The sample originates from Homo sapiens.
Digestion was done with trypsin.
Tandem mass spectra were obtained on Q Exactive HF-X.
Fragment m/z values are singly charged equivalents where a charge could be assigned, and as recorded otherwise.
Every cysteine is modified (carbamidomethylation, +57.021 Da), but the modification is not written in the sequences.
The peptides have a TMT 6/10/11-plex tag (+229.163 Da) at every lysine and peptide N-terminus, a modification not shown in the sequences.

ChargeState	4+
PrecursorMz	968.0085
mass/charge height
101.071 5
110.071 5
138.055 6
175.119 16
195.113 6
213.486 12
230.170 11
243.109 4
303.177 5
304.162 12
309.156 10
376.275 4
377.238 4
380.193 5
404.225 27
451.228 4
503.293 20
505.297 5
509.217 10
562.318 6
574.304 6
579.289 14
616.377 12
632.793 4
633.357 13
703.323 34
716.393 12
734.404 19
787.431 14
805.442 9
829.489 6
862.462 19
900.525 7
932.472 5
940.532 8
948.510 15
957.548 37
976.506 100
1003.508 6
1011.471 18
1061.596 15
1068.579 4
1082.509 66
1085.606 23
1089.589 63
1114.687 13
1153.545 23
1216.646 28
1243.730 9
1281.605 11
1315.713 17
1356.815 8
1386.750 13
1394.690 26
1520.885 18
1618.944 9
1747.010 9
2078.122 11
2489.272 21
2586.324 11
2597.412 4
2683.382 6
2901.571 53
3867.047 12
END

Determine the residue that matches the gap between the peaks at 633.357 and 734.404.
Gap 101.047: threonine (T), residue mass 101.048.

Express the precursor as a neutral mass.
With 1.00728 as the proton mass, (m/z − 1.00728) × 4 = 3868.005 Da.

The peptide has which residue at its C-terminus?
R, arginine.

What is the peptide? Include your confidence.
FGAGATAGNIPPPPPGCPPNAAQLAVMQGANVLVTQR
Confidence: 0.99

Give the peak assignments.
101.071 Q immonium
175.119 y1
195.113 internal PP
230.170 cleaved tag
243.109 internal AGN
303.177 y2
309.156 internal PPN
377.238 b1
380.193 internal PPNA
404.225 y3
451.228 internal PPNAA
503.293 y4
505.297 b3
509.217 internal PPPGC
562.318 b4
579.289 internal PPNAAQ
616.377 y5
633.357 b5
716.393 b6-H2O
734.404 b6
787.431 b7-H2O
805.442 b7
829.489 y7
862.462 b8
900.525 y8
948.510 a9
957.548 y9
976.506 b9
1061.596 a10
1068.579 y10-NH3
1085.606 y10
1089.589 b10
1216.646 y11
1315.713 y12
1386.750 y13
2078.122 y20
2489.272 y24
2586.324 y25
2683.382 y26

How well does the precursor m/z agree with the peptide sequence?
Theory gives m/z 968.0093; the error is then -0.8 ppm.

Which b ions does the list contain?
b1, b3, b4, b5, b6, b7, b8, b9 and b10.